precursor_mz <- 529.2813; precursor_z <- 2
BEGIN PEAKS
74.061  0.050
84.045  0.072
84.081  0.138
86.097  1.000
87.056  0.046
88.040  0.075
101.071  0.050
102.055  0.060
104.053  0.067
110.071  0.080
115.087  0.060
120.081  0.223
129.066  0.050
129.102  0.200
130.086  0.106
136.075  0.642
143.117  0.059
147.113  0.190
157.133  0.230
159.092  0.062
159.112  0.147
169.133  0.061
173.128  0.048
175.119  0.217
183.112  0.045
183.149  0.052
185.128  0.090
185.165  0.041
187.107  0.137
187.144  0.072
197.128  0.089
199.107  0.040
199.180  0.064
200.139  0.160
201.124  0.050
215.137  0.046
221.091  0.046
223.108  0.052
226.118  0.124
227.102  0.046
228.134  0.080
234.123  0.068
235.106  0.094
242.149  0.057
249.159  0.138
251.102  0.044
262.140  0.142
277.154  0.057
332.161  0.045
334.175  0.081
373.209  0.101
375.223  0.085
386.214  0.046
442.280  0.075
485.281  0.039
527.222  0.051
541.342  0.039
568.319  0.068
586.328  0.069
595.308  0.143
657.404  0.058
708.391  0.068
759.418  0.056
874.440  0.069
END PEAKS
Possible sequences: {"VSYIGYIDK": "very high"}
Modified residues: none; Chemical formula: C50H76N10O15; Theoretical neutral mass: 1056.5492 Da; Share of listed intensity explained: 47%; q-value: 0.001
Explained peaks: 147.113 = y1, 262.140 = y2, 375.223 = y3, 595.308 = y5, 708.391 = y6, 187.107 = b2, 129.102 = y1-18, 130.086 = y1-17, 332.161 = b3-18, 159.112 = a2, 334.175 = internal YIG, 84.081 = imm(K-17), 86.097 = imm(L/I), 88.040 = imm(D), 136.075 = imm(Y)
Looks chimeric with: RGTAVTVPQWDPEK [z=3] - 373.209 = y3, 386.214 = b4, 485.281 = b5, 586.328 = b6

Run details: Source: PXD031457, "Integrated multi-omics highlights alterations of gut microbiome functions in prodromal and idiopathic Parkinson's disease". Conditions of this sample: organism: human gut metagenome; material: feces. Enzyme: trypsin. The mass spectrometer was Q Exactive HF.